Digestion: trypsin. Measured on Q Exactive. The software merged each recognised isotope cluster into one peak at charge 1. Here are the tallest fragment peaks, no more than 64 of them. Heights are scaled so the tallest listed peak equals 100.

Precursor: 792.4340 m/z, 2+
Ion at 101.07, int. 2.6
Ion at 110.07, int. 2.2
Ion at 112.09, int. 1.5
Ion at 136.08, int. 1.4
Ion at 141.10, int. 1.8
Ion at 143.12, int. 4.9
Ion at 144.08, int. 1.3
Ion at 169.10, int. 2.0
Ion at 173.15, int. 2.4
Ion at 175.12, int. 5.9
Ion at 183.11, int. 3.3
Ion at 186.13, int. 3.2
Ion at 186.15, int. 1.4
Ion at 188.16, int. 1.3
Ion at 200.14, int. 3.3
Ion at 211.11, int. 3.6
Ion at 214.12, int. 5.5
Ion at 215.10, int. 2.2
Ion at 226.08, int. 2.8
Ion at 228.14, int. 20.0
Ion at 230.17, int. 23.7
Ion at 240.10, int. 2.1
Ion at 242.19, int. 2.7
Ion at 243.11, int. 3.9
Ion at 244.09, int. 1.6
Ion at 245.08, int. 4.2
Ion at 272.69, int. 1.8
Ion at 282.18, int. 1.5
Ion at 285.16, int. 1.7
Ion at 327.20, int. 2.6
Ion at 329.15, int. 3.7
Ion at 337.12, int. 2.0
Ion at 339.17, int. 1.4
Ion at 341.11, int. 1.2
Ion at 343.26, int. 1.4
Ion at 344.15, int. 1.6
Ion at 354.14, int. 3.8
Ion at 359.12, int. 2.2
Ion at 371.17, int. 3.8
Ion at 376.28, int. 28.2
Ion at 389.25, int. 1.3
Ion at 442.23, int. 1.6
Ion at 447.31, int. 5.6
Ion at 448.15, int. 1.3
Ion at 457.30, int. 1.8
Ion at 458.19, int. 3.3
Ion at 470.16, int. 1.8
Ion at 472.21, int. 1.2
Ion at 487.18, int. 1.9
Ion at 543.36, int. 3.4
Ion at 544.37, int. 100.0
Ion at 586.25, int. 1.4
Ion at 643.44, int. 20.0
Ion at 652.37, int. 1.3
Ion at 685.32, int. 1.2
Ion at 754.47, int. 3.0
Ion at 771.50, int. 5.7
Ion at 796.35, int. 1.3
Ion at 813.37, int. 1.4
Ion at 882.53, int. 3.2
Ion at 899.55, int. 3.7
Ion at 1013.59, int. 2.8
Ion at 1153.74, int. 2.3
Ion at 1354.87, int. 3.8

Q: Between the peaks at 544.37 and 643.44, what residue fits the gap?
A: The match is valine (V): gap 99.07, residue mass 99.07.

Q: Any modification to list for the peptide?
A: Yes, modified as follows: a TMT 6/10/11-plex tag on K12.

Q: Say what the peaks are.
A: y1 +K[TMT6plex] at 376.28; y2 +A at 447.31; y3 +P at 544.37; y4 +V at 643.44; y5 +Q at 771.50; y6 +Q at 899.55; y7 +N at 1013.59; b2 +IN at 228.14; b3 +V at 327.20; b4 +D at 442.23; b6 +EN at 685.32; b7 +Q at 813.37; y5-NH3 at 754.47; y6-NH3 at 882.53; b2-NH3 at 211.11; b7-NH3 at 796.35; a2 at 200.14; int PA-CO at 141.10; int PA at 169.10; int NV-CO at 186.13; int NV at 214.12; int VD at 215.10; int EN-H2O at 226.08; int NQ at 243.11; int EN at 244.09; int DE at 245.08; int NVD at 329.15; int DEN-H2O at 341.11; int VDE at 344.15; int DEN at 359.12; int NQQ at 371.17; int NVDE at 458.19; int DENQ at 487.18; imm. Q at 101.07; intact tag at 230.17

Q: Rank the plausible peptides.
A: INVDENQQVPAK[TMT6plex], probability 99%

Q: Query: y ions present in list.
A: y1, y2, y3, y4, y5, y6 and y7.

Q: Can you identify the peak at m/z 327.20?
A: mz=327.20; ion=b3; description=the first 3 residues (INV), charge 1+

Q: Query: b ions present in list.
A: b2, b3, b4, b6 and b7.

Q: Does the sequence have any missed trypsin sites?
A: Count: 0.